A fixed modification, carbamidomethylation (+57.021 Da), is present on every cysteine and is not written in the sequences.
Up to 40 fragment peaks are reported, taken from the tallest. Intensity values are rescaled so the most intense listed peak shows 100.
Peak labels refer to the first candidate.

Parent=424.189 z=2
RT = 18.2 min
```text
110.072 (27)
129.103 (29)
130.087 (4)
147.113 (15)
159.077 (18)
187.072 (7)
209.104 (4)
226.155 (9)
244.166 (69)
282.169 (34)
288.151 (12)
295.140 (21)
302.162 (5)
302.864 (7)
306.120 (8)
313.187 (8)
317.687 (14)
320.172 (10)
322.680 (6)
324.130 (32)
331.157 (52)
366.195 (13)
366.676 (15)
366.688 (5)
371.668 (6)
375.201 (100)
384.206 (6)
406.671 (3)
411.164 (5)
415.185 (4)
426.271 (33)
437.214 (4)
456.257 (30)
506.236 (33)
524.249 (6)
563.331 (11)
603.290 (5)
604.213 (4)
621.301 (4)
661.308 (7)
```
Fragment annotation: imm. H at 110.072, y1-H2O+ at 129.103, y1-NH3+ at 130.087, y1+ at 147.113, a2+ at 159.077, b2+ at 187.072, AH internal at 209.104, y2-H2O+ at 226.155, y2+ at 244.166, y5-H3PO4++ at 282.169, b3-H2O+ at 306.120, y3-H3PO4+ at 313.187, y6-H3PO4++ at 317.687, b3+ at 324.130, y5++ at 331.157, y6++ at 366.676, prec-H3PO4++ at 375.201, y3+ at 411.164, prec-H2O++ at 415.185, y4-H3PO4+ at 426.271, b4+ at 437.214, b5-H3PO4+ at 506.236, y4+ at 524.249, y5-H3PO4+ at 563.331, b6-H3PO4+ at 603.290, b5+ at 604.213, y5+ at 661.308
Interpretation: DAHLS(+79.97)PK (confidence 0.99)
Chemical formula: C33H55N10O14P
Calculated monoisotopic mass: 846.3637 Da
Bond coverage: 6 of 6
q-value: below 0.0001
Protein: Adenylate cyclase type 9 (ADCY9, O60503)
Taxon: Homo sapiens
Measured neutral mass: 846.363 Da

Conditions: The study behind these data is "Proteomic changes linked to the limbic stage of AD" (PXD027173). The sample was sourced from Homo sapiens. Sample details: material: brain tissue, entorhinal cortex; clinical group: Alzheimer's disease (Braak stage III-IV); extract: Fe(III)-IMAC phosphopeptide enrichment. Proteins were subjected to digestion with trypsin. Instrument: Q Exactive HF (fragmentation by HCD).